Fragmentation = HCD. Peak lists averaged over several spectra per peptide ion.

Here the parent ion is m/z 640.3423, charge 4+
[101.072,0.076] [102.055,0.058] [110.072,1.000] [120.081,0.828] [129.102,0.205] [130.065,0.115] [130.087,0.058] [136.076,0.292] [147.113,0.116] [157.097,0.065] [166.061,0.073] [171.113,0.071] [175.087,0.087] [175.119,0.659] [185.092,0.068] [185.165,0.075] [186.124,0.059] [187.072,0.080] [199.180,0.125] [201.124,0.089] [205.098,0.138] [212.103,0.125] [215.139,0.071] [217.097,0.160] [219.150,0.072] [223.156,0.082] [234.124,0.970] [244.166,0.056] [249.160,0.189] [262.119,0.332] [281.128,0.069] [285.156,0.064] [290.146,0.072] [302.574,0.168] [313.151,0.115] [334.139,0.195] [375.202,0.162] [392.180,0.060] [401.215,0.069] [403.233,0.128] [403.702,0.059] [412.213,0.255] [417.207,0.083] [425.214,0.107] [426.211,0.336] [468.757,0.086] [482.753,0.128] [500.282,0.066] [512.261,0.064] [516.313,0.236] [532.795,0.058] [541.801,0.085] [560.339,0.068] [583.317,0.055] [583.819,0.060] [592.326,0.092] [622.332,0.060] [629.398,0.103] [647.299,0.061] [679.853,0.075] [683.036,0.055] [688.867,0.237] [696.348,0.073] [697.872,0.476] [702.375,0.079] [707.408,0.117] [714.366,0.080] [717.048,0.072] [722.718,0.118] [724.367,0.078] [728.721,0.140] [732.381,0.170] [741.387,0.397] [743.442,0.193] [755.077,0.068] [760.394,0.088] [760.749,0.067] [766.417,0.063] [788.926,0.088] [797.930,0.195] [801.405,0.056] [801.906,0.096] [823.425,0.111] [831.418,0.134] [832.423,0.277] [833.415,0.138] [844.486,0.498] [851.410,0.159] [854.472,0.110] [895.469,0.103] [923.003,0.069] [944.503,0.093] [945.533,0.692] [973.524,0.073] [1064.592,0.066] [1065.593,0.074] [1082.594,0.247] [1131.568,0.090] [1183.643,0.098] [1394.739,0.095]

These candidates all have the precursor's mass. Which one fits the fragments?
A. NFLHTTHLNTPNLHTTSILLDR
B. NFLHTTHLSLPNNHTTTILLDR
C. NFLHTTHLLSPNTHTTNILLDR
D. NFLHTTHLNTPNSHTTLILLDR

It is C, NFLHTTHLLSPNTHTTNILLDR. How many b and y ions does each candidate match? 19 for A, 23 for B, 28 for C and 19 for D.

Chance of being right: 0.99
Explained peaks: 110.072 is imm H | 234.124 is a2 | 120.081 is imm F | 945.533 is y8 | 175.119 is y1 | 844.486 is y7 | 697.872 is y12²⁺ | 741.387 is y13²⁺ | 426.211 is b7²⁺ | 262.119 is b2 | 412.213 is int LSPN | 1082.594 is y9 | 688.867 is y12-H2O²⁺ | 516.313 is y4 | 797.930 is y14²⁺ | 743.442 is y6 | 732.381 is y13-H2O²⁺ | 375.202 is b3 | 851.410 is b7 | 728.721 is y19³⁺ | 482.753 is b8²⁺ | 403.233 is y3 | 212.103 is int PN | 313.151 is int PNT | 823.425 is a7 | 854.472 is y15²⁺ | 629.398 is y5 | 1183.643 is y10 | 1394.739 is y12 | 592.326 is y10²⁺ | 201.124 is int LS | 788.926 is y14-H2O²⁺ | 541.801 is y9²⁺ | 417.207 is b7-H2O²⁺ | 1065.593 is y9-H2O isotope | 696.348 is b6-H2O | 973.524 is y17²⁺ | 290.146 is y2 | 923.003 is y16²⁺ | 185.092 is int SP | 1064.592 is y9-H2O | 157.097 is int SP-CO | 512.261 is b4 | 766.417 is y20³⁺ | 583.819 is y10-H2O²⁺ isotope | 622.332 is b11-H2O²⁺ | 532.795 is y9-H2O²⁺ | 583.317 is y10-H2O²⁺ | 683.036 is y18³⁺